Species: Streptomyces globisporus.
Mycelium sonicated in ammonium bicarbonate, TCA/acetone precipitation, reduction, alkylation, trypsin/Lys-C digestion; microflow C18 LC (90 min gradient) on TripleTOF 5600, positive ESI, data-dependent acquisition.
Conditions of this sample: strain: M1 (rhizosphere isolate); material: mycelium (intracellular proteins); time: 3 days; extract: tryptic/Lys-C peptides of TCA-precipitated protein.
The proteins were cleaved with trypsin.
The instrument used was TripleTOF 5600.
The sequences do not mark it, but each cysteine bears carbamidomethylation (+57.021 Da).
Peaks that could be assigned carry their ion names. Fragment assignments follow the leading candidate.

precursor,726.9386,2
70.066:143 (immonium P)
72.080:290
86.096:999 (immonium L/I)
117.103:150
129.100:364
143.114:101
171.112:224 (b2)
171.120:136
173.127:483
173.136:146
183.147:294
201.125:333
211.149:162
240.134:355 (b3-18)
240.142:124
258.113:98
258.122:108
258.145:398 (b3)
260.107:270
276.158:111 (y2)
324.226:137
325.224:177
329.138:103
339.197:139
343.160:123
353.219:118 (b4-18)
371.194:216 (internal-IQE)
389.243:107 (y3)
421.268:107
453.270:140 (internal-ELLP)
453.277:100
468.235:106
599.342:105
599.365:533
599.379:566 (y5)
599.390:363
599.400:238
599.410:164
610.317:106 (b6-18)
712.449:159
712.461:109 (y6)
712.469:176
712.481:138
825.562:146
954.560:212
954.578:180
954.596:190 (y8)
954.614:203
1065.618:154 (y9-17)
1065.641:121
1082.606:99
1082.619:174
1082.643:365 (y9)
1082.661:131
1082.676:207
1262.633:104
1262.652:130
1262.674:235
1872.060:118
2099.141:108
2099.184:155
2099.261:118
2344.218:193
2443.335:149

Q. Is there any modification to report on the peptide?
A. No modifications to list.

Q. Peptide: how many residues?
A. 13 residues long.

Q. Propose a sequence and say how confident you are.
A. {"IGSIQELLPLLEK": 0.99}

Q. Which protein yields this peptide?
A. Chaperonin GroEL (groL, A0A423V2U5), residues 225 to 237; it is shared, with other genes numbering 1.

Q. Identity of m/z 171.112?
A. Peak m/z 171.112 -> b2: the first 2 residues (IG), charge 1+.

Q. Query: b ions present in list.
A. b2 and b3.

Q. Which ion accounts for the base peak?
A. m/z 86.096 is identified as immonium L/I, representing the immonium ion of leucine or isoleucine.